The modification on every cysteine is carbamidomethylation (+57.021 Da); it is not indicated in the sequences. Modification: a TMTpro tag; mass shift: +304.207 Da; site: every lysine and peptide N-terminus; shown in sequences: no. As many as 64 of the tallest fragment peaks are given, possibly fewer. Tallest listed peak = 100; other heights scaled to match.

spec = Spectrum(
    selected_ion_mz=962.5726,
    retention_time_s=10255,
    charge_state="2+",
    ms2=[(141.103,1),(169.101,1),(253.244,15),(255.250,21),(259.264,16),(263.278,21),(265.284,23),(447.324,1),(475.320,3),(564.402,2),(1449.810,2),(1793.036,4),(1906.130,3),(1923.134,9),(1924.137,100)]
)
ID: GIPALDNFLDKL
Assignment confidence: high
Modifications: only the fixed ones
Theoretical neutral mass: 1923.1326 Da
Error: -1.0 ppm
Matched intensity: 50%
Residues the ladder does not order: G1-I2, P3-D10
Identified fragments:
- 447.324: a(2)
- 475.320: b(2)
- 564.402: y(2)
- 1449.810: y(10)
- 1793.036: b(11)
- 1924.137: parent

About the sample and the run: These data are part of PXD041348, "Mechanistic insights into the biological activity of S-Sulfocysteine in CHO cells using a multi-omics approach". The biological material was derived from Cricetulus griseus. Sample details: run type: fraction series; strain: CHO-K1 GS; material: cells; extract: tryptic peptides, high pH reversed-phase fraction; fraction: fraction 4. The digestion used trypsin. The mass spectrometer used for acquisition was timsTOF Pro.